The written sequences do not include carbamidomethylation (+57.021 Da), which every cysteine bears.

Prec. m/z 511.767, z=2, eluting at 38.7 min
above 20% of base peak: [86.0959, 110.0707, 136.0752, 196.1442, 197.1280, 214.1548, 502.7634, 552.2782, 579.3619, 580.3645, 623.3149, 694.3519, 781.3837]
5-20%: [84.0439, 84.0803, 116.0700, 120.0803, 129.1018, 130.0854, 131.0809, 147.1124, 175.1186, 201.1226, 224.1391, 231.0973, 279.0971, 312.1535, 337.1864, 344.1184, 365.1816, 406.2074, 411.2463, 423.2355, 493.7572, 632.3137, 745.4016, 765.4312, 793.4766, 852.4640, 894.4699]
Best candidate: QLSAAEFTR - firm, 99%
Elemental formula: C44H71N13O15 | Monoisotopic mass: 1021.5193 Da | Bonds covered: 7 of 8 | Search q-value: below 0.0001 | Protein: Uncharacterized protein (TGME49_266435, S8G7E2) | Species: Toxoplasma gondii
Fragment annotation: y7 at 781.38, y5 at 623.31, precursor-H2O^2 at 502.76, Imm-L/I at 86.10, y4 at 552.28, y6 at 694.35, a2 at 214.15, y1 at 175.12, y3 at 423.24, Imm-E-H2O at 84.04, y8 at 894.47, internal LS at 201.12, b2-H2O at 224.14, b3-NH3 at 312.15, Imm-F at 120.08, y3-NH3 at 406.21

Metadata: Species: Toxoplasma gondii ME49. Experimental condition: strain: ME49; extract: in-gel tryptic digest. Digestion protease: trypsin. The measurements were made on Orbitrap Eclipse.